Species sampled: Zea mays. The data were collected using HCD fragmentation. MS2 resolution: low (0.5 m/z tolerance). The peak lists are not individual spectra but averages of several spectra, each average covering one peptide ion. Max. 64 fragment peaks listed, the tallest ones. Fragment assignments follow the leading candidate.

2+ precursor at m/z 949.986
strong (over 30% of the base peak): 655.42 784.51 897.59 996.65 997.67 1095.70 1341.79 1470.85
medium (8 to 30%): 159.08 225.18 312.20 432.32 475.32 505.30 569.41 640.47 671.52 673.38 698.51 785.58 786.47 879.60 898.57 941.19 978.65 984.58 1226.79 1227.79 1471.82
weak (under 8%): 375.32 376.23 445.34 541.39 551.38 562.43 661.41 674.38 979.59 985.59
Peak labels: y4 (432.32) | y5 (569.41) | y6 (640.47) | y8 (784.51) | y9 (897.59) | y10 (996.65) | y11 (1095.70) | y12 (1226.79) | y13 (1341.79) | y13^2 (671.52) | y14 (1470.85) | b6 (673.38) | y5-H2O (551.38) | y9-H2O (879.60) | y10-H2O (978.65) | b2-H2O (225.18) | b3-H2O (312.20) | b5-NH3 (541.39) | b6-H2O (655.42) | b9-H2O (984.58) | precursor-H2O^2 (941.19) | b6 isotope (674.38) | y8 isotope (785.58) | y9 isotope (898.57) | y10 isotope (997.67) | y12 isotope (1227.79) | y14 isotope (1471.82)
ID: ELSVEDMVVLSGAHTVGR
Match probability: 99%
Other contenders: none found
Calculated mass: 1897.9568 Da; Bond coverage: 10 of 17; Source protein: Peroxidase 1 (PER1, A5H8G4); Position in protein: 189-206; Taxon: Zea mays